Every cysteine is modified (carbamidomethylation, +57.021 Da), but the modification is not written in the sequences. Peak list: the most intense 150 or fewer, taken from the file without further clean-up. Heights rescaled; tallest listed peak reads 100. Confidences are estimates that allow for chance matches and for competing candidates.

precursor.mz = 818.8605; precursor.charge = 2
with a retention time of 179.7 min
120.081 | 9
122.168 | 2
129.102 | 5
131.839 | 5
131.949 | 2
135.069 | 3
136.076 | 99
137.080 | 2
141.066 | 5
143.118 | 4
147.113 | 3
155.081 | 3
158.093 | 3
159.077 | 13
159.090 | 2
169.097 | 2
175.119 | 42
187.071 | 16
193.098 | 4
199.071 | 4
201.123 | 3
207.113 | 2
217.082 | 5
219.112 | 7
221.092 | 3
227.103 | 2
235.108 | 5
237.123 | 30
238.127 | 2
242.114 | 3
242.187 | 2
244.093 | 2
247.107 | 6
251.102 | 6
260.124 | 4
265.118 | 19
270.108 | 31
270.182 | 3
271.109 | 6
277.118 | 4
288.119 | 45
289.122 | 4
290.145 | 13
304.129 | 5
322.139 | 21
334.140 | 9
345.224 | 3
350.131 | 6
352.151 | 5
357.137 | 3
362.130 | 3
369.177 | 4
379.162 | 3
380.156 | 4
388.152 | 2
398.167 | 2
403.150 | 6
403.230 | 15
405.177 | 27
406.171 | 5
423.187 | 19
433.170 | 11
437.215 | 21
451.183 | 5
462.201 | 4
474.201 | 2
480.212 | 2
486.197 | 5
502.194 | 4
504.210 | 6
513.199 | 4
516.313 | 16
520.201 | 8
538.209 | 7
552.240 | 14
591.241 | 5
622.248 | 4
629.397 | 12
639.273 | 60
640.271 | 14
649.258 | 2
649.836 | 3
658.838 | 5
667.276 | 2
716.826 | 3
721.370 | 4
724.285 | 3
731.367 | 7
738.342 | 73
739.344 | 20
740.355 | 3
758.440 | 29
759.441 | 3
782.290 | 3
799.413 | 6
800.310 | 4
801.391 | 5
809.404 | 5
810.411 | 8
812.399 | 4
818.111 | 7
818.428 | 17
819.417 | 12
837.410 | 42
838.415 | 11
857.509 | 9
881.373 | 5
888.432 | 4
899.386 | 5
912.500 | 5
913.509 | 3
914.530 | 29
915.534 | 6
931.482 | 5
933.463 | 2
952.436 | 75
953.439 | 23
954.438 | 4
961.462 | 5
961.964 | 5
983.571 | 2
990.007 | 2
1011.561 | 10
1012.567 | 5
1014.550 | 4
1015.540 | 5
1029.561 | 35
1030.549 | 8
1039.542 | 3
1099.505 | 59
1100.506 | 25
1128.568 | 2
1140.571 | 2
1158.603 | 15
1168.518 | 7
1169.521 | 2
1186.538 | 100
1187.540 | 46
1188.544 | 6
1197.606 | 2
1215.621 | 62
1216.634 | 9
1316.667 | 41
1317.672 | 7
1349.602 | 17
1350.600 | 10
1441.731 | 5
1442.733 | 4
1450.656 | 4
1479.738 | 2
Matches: unidentified
Precursor neutral mass: 1635.706 Da

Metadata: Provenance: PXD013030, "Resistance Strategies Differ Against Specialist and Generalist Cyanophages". The enzyme used for digestion was trypsin. For these measurements the instrument was Q Exactive and fragmentation was done by HCD.